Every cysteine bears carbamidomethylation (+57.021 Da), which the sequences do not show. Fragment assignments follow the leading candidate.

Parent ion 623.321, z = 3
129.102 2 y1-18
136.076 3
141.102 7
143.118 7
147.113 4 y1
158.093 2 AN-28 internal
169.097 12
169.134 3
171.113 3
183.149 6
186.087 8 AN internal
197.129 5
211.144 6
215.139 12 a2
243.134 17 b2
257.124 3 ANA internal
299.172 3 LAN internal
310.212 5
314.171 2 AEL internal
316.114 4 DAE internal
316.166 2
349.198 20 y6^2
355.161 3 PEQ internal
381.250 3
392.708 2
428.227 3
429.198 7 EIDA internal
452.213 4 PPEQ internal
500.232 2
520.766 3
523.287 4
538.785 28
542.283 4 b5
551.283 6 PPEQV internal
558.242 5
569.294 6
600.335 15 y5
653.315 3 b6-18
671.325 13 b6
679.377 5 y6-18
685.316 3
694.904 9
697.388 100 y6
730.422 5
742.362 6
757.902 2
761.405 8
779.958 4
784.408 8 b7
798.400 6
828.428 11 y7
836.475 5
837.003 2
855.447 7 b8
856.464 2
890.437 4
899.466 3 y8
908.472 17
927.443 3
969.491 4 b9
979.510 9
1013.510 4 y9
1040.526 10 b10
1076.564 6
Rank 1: IEIDAELANAMPPEQVK - high
Molecular formula: C81H134N20O28S; Monoisotopic mass: 1866.9397 Da; Explained intensity: 58%; Bonds covered: 10 of 16; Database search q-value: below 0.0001; Protein match: NAD-reducing hydrogenase HoxS subunit gamma (hoxU, P22318); Species: Cupriavidus necator; Precursor neutral mass: 1866.941 Da; Order taken from the database: I1-E2, I3-A5, P13-V16
Looks chimeric with: GIPAFSVDEALK/2 at m/z 623.84, with 171.113 b2 | 761.405 y7 | 908.472 y8 | 979.510 y9 | 1076.564 y10

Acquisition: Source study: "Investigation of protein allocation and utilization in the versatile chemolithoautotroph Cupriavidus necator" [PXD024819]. Organism of origin: Cupriavidus necator H16. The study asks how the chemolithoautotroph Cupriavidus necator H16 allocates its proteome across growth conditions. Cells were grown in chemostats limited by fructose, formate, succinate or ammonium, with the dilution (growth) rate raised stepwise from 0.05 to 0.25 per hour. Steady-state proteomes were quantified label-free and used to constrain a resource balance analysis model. Proteins were subjected to digestion with trypsin. Which instrument and fragmentation? Q Exactive HF and HCD.